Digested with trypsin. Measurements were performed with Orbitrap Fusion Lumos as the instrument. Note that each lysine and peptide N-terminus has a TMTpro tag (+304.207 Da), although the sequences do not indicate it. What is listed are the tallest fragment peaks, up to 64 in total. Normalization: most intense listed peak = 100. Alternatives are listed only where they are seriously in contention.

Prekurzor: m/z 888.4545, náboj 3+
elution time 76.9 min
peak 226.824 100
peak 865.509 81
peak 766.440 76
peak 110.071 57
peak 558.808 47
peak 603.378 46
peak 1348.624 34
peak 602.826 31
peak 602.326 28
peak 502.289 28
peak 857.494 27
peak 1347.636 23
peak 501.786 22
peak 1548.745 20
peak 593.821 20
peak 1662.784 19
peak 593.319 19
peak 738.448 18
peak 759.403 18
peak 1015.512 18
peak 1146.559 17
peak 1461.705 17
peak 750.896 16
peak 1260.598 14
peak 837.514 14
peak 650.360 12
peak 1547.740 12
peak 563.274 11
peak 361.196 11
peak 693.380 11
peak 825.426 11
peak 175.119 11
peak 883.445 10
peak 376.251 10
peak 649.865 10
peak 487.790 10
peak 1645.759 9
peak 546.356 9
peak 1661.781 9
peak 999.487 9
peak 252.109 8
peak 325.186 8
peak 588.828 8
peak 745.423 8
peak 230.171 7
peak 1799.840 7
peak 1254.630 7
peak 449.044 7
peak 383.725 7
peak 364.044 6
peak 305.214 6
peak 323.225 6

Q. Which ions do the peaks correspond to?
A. [(175.119, "y1"), (361.196, "y2"), (563.274, "y4"), (1015.512, "y8"), (1146.559, "y9"), (1260.598, "y10"), (1347.636, "y11"), (1547.740, "y13"), (1661.781, "y14"), (376.251, "b1"), (546.356, "b3"), (603.378, "b4"), (766.440, "b5"), (865.509, "b6"), (501.786, "b7++"), (558.808, "b8++"), (602.326, "b9++"), (759.403, "b12++"), (593.319, "b9-H2O++"), (649.865, "b10-H2O++"), (650.360, "b10-NH3++"), (693.380, "b11-H2O++"), (750.896, "b12-NH3++"), (738.448, "a5"), (837.514, "a6"), (252.109, "int HN"), (325.186, "int PQV"), (110.071, "Imm-H"), (305.214, "whole tag"), (502.289, "b7++ isotope"), (593.821, "b9-H2O++ isotope"), (602.826, "b9++ isotope"), (1548.745, "y13 isotope")]

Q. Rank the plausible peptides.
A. AGLGYVHNSLSNMQPQVAMWR
Assignment confidence: 0.99

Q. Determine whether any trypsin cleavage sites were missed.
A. Count: 0.

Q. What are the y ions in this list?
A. y1, y2, y4, y8, y9, y10, y11, y13 and y14.

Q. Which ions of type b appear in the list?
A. b1, b3, b4, b5, b6, b7, b8, b9 and b12.